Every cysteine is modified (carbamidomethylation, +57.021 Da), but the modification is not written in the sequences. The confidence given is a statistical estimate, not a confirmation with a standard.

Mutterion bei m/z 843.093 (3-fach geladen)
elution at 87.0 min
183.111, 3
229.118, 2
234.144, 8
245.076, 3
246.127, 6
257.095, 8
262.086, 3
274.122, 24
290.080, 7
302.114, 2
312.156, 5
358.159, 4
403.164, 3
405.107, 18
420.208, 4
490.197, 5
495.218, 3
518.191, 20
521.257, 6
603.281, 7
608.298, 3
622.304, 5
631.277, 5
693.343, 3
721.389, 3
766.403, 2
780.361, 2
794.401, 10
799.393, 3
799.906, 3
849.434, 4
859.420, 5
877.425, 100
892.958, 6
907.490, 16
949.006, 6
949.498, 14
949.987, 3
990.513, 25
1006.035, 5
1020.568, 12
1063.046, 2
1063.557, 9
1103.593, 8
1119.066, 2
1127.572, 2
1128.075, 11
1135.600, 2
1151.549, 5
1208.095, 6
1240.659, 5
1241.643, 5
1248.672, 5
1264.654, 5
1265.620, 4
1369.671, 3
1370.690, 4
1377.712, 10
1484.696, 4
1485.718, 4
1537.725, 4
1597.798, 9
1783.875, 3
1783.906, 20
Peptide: ICEDILSVLDQ[Deamidated]HLIPSATTGESK
Confidence: 0.95
PTMs: deamidation on Q11
Molecular formula: C108H179N27O40S
Protein: 14-3-3 domain-containing protein (SMACR_00625, A0A8S8ZRF9)
Species: Sordaria macrospora
Identified fragments:
229.118: internal-DI
234.144: y2
245.076: internal-ED
246.127: a2
262.086: internal-CE-CO
274.122: b2
290.080: internal-CE
358.159: internal-EDI
403.164: b3
405.107: internal-CED
420.208: y4
490.197: a4
495.218: internal-LDQ[Deamidated]H
518.191: b4
521.257: y5
603.281: a5
622.304: y6
631.277: b5
693.343: y7
780.361: y8
799.393: y15 2+
859.420: y9-H2O
877.425: y9
949.006: y18 2+
990.513: y10
1063.046: y20 2+
1103.593: y11
1119.066: y21-NH3 2+
1127.572: y21 2+
1240.659: y12
1369.671: y13
1484.696: y14
1597.798: y15
1783.906: y17

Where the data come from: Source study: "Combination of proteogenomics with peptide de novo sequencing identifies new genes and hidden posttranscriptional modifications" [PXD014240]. The sample is from Sordaria macrospora. Sample conditions: strain: R19027 (wild type); genotype: wild type; genome: PRJNA391581; material: mycelium; time: 7 days; medium: BMM liquid medium; method: trypsin digestion, pH 8. Enzyme used for proteolysis: trypsin.